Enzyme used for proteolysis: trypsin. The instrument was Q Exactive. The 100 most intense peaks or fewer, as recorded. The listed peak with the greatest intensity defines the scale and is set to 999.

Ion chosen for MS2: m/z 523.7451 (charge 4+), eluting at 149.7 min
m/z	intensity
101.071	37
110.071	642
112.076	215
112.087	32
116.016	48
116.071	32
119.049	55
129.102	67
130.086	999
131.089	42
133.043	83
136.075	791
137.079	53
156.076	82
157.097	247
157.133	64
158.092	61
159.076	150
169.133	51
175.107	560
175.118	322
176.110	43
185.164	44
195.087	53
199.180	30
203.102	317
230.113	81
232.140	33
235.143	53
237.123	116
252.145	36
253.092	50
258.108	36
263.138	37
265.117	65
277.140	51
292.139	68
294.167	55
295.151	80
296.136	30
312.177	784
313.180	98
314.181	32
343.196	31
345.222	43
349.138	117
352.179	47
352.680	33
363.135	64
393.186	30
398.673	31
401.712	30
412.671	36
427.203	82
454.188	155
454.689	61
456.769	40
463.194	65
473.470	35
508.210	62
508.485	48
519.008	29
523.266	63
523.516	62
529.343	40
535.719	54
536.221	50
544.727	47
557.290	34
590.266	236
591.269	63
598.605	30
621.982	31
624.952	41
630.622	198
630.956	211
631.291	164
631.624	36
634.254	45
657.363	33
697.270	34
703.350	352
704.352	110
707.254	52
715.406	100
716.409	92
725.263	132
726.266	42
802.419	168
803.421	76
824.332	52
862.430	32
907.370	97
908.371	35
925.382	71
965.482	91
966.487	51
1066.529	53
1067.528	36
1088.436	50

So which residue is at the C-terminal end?
The residue is arginine (R).

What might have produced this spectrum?
TTPGHTDGC[Carbamidomethyl]VTYVLYDHR
Certainty: 0.99

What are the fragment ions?
m/z 110.071: Imm-H
m/z 112.087: Imm-R-NH3
m/z 133.043: Imm-C(cam)
m/z 136.075: Imm-Y
m/z 137.079: Imm-Y iso1
m/z 158.092: y1-NH3+
m/z 175.107: a2+
m/z 175.118: y1+
m/z 176.110: a2+ iso1
m/z 195.087: internal GH
m/z 203.102: b2+
m/z 235.143: internal YV-CO
m/z 237.123: internal TY-CO
m/z 253.092: internal DH
m/z 263.138: internal YV
m/z 265.117: internal TY
m/z 292.139: internal PGH
m/z 294.167: y2-H2O+
m/z 295.151: y2-NH3+
m/z 296.136: internal GHT
m/z 312.177: y2+
m/z 313.180: y2+ iso1
m/z 314.181: y2+ iso2
m/z 352.179: y5++
m/z 352.680: y5++ iso1
m/z 393.186: internal TPGH
m/z 401.712: y6++
m/z 427.203: y3+
m/z 508.210: internal PGHTD
m/z 590.266: y4+
m/z 591.269: y4+ iso1
m/z 630.622: y16+++
m/z 630.956: y16+++ iso1
m/z 631.291: y16+++ iso2
m/z 631.624: y16+++ iso3
m/z 703.350: y5+
m/z 704.352: y5+ iso1
m/z 802.419: y6+
m/z 803.421: y6+ iso1
m/z 965.482: y7+
m/z 966.487: y7+ iso1
m/z 1066.529: y8+
m/z 1067.528: y8+ iso1
Looks chimeric with: TGAIVDVPVGEALLGR, 3+, precursor 522.97. Ions: b2+ 159.076, b3+ 230.113, y2+ 232.140, b4+ 343.196, y3+ 345.222, y5+ 529.343, b6+ 557.290, y7+ 715.406